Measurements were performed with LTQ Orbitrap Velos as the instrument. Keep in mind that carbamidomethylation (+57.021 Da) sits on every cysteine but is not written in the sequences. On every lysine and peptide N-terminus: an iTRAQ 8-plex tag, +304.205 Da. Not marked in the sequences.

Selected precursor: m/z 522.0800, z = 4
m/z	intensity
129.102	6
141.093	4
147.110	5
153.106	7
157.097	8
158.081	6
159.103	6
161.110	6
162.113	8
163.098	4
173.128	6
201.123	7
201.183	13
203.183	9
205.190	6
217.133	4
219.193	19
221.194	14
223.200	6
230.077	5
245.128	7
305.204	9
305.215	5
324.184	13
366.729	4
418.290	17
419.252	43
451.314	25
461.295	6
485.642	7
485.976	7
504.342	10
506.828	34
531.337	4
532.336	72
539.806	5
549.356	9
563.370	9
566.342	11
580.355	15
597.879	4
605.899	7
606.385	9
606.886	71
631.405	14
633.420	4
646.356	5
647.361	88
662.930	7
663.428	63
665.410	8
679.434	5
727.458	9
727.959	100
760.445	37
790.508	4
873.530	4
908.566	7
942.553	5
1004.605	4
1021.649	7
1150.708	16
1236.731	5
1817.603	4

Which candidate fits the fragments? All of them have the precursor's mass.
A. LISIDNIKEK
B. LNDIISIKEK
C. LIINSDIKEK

Best fit: B

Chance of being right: 99%
Peak identities: 647.361 -> b3, 532.336 -> b2, 606.886 -> y5++, 663.428 -> y6++, 760.445 -> b4, 506.828 -> y3++, 451.314 -> y1, 418.290 -> b1, 580.355 -> y2, 504.342 -> a2, 563.370 -> y4++, 201.123 -> int. IS, 173.128 -> int. IS-CO, 230.077 -> int. ND, 942.553 -> b6-H2O, 305.215 -> intact tag, 597.879 -> y5-H2O++, 633.420 -> int. SIK, 873.530 -> b5